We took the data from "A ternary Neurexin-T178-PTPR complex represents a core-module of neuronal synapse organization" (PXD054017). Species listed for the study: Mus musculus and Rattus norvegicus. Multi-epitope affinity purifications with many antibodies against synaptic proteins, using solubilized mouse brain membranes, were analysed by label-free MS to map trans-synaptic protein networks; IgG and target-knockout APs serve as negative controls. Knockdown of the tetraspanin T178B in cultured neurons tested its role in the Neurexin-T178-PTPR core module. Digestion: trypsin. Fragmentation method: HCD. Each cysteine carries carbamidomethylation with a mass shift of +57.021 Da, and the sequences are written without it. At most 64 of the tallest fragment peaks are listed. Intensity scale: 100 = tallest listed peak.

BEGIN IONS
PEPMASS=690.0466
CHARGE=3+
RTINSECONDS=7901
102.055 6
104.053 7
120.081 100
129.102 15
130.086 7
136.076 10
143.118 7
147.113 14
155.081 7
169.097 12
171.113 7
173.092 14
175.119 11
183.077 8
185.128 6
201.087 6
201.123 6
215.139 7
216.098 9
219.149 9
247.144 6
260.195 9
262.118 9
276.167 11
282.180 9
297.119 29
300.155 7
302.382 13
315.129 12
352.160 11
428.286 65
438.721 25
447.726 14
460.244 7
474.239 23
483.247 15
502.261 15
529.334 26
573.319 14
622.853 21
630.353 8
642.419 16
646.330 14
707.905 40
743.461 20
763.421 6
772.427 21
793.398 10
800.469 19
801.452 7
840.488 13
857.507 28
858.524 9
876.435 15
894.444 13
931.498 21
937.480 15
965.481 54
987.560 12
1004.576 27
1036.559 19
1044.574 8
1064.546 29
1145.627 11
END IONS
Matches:
* SGRPTFFTAVFNTLTPAIK (99%)
Modifications: none; Theoretical neutral mass: 2067.1153 Da; Backbone bonds with an ion: 12 of 18; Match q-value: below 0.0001; From protein: Rho guanine nucleotide exchange factor 10 (Arhgef10, Q8C033); Taxon: Mus musculus; Precursor neutral mass: 2067.118 Da
Peak annotations: [(120.081, "Imm-F"), (428.286, "y4"), (965.481, "b9"), (1064.546, "b10"), (857.507, "y8"), (1004.576, "y9"), (529.334, "y5"), (438.721, "b8-18^2"), (474.239, "b9-18^2"), (743.461, "y7"), (1036.559, "a10"), (642.419, "y6"), (129.102, "y1-18"), (876.435, "b8-18"), (937.480, "a9"), (483.247, "b9^2"), (173.092, "int. TA"), (646.330, "b6"), (147.113, "y1"), (447.726, "b8^2"), (894.444, "b8"), (840.488, "y8-17"), (169.097, "int. PA"), (793.398, "b7"), (282.180, "int. PAI"), (858.524, "y8+i"), (262.118, "int. FN"), (260.195, "y2"), (219.149, "int. VF-28"), (216.098, "int. NT"), (130.086, "y1-17"), (143.118, "int. AV-28"), (155.081, "int. TA-18"), (171.113, "int. AV"), (215.139, "int. TL"), (247.144, "int. VF"), (185.128, "int. AI")]